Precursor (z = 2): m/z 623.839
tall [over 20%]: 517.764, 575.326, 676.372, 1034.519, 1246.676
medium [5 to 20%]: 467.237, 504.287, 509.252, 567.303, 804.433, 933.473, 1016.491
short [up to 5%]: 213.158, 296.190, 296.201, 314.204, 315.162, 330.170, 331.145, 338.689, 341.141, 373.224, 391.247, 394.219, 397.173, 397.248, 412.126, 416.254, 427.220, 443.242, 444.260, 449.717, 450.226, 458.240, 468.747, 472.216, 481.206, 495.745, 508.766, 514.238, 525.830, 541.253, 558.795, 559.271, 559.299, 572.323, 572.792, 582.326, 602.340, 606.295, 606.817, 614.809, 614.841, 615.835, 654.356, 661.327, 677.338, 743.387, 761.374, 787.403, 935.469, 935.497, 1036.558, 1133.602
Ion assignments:
| m/z | ion |
|---|---|
| 213.16 | b2 |
| 296.20 | b3-H2O |
| 314.20 | b3 |
| 338.69 | y6^2 |
| 373.22 | y3-NH3 |
| 443.24 | b4 |
| 458.24 | y8-H2O^2 |
| 467.24 | y8^2 |
| 504.29 | y4 |
| 508.77 | y9-H2O^2 |
| 509.25 | y9-NH3^2 |
| 517.76 | y9^2 |
| 558.80 | y10-NH3^2 |
| 567.30 | y10^2 |
| 575.33 | y5 |
| 614.84 | precursor-H2O^2 |
| 654.36 | b6-H2O |
| 676.37 | y6 |
| 743.39 | b7 |
| 787.40 | y7-NH3 |
| 804.43 | y7 |
| 933.47 | y8 |
| 1034.52 | y9 |
| 1133.60 | y10 |
| 1246.68 | precursor |
Top candidate: IVTEQTANSKR (99%)
Modifications: none
Elemental formula: C51H91N17O19
Explained intensity: 75%
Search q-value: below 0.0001
Protein's organism: Caulobacter vibrioides
Precursor neutral mass: 1245.663 Da

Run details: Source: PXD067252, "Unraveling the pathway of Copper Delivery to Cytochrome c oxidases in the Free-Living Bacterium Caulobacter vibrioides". Source species: Caulobacter vibrioides NA1000. Conditions of this sample: strain: NA1000; material: whole cells. Protease: trypsin. Spectrometer: timsTOF Pro.